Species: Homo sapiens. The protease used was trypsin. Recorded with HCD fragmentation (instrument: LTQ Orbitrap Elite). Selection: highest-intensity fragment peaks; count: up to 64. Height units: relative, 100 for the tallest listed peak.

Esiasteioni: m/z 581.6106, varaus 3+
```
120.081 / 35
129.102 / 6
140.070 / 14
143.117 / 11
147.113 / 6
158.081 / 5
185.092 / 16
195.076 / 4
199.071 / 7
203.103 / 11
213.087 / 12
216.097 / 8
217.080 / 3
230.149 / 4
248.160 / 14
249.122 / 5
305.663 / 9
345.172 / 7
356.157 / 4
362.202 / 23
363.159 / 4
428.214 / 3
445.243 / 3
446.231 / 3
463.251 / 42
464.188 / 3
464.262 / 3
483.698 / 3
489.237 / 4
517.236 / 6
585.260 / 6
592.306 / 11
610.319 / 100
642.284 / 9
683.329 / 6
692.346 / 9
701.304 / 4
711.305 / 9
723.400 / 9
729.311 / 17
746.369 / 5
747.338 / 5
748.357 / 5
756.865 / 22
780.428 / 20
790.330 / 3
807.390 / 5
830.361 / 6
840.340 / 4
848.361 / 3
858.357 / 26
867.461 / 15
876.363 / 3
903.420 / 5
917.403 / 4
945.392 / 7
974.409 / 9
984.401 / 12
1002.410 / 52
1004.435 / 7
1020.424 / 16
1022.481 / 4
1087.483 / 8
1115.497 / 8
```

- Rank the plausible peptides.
  ETESRGSESGIFTNTK (99%)

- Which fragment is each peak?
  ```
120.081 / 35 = imm F
129.102 / 6 = y1-H2O
140.070 / 14 = ?
143.117 / 11 = ?
147.113 / 6 = y1
158.081 / 5 = ?
185.092 / 16 = ?
195.076 / 4 = ?
199.071 / 7 = internal ES-H2O
203.103 / 11 = a2
213.087 / 12 = b2-H2O
216.097 / 8 = internal TN
217.080 / 3 = internal ES
230.149 / 4 = y2-H2O
248.160 / 14 = y2
249.122 / 5 = internal FT
305.663 / 9 = y5^2
345.172 / 7 = y3-NH3
356.157 / 4 = ?
362.202 / 23 = y3
363.159 / 4 = ?
428.214 / 3 = ?
445.243 / 3 = y4-H2O
446.231 / 3 = y4-NH3
463.251 / 42 = y4
464.188 / 3 = ?
464.262 / 3 = ?
483.698 / 3 = ?
489.237 / 4 = ?
517.236 / 6 = ?
585.260 / 6 = b5-H2O
592.306 / 11 = y5-H2O
610.319 / 100 = y5
642.284 / 9 = b6-H2O
683.329 / 6 = ?
692.346 / 9 = y13^2
701.304 / 4 = ?
711.305 / 9 = ?
723.400 / 9 = y6
729.311 / 17 = b7-H2O
746.369 / 5 = ?
747.338 / 5 = ?
748.357 / 5 = y14-NH3^2
756.865 / 22 = y14^2
780.428 / 20 = y7
790.330 / 3 = ?
807.390 / 5 = y15^2
830.361 / 6 = ?
840.340 / 4 = ?
848.361 / 3 = ?
858.357 / 26 = b8-H2O
867.461 / 15 = y8
876.363 / 3 = b8
903.420 / 5 = ?
917.403 / 4 = ?
945.392 / 7 = b9-H2O
974.409 / 9 = ?
984.401 / 12 = ?
1002.410 / 52 = b10-H2O
1004.435 / 7 = ?
1020.424 / 16 = b10
1022.481 / 4 = ?
1087.483 / 8 = ?
1115.497 / 8 = b11-H2O
```